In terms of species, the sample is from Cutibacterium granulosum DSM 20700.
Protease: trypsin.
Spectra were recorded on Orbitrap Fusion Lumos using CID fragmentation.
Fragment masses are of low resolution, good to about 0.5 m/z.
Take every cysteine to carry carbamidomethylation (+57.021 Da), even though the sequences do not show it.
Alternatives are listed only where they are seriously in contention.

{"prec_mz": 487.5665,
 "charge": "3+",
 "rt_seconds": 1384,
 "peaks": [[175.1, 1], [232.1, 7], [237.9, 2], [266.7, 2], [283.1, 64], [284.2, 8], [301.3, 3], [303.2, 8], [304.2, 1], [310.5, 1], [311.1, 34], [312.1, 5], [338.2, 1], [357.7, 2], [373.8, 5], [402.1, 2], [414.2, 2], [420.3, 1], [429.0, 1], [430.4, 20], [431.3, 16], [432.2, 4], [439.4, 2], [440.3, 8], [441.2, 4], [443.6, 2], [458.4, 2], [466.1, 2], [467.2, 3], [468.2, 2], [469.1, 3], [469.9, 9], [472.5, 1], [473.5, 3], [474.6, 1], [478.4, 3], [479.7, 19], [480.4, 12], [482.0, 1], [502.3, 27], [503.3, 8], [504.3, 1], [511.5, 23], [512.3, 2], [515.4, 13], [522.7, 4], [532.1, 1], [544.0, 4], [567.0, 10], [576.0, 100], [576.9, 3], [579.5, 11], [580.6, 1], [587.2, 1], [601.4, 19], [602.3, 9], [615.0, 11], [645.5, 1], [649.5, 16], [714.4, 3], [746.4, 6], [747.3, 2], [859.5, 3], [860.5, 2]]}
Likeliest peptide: YFEGSM[+15.9949]GAEAVKR
P(correct): 99%
Competing matches: nothing close
Mass error: +0.8 ppm
Protein: DNA-directed RNA polymerase subunit beta' (rpoC, A0A9X5LVD1)
Residues: 251-263
Species: Cutibacterium granulosum
Observed mass: 1459.678 Da
Marked peaks: a2 = 283.1, y2 = 303.2, b2 = 311.1, b8^2 or y8-H2O^2 = 430.4, b3 = 440.3, y10-H2O^2 = 502.3, y10^2 = 511.5, y11-H2O^2 = 567.0, y11^2 = 576.0, b11^2 = 579.5, y12^2 = 649.5